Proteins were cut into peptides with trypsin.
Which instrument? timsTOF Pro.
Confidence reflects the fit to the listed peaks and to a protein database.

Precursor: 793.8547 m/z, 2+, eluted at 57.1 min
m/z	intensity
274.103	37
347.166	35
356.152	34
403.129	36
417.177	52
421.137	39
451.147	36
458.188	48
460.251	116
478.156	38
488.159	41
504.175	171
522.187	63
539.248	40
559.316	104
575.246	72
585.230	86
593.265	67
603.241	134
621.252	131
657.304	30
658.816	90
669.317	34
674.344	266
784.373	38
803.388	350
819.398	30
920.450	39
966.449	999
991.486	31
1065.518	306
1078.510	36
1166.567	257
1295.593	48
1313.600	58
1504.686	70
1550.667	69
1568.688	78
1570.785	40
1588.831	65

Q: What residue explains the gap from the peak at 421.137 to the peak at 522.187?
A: The spacing comes out at 101.050. That corresponds to threonine (T), residue mass 101.048.

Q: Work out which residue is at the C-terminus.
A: R (arginine).

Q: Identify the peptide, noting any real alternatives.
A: ADSM[+15.9949]TVYEDVLDGR
Confidence: near certain
Runners-up: none in contention

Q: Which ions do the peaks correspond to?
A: [(274.103, "b3"), (347.166, "y3"), (403.129, "b4-H2O"), (421.137, "b4"), (451.147, "int DSM[+15.9949]T"), (458.188, "b5-CH4SO"), (460.251, "y4"), (504.175, "b5-H2O"), (522.187, "b5"), (559.316, "y5"), (603.241, "b6-H2O"), (621.252, "b6"), (657.304, "y11++"), (674.344, "y6"), (803.388, "y7"), (966.449, "y8"), (1065.518, "y9"), (1166.567, "y10"), (1295.593, "y11-H2O"), (1313.600, "y11")]

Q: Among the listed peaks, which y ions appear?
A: y3, y4, y5, y6, y7, y8, y9, y10 and y11.

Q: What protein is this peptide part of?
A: Uncharacterized protein LOC113039294 (LOC113039294, A0A6P6J3M3, Carassius auratus), residues 70 to 83.

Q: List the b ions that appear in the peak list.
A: b3, b4, b5 and b6.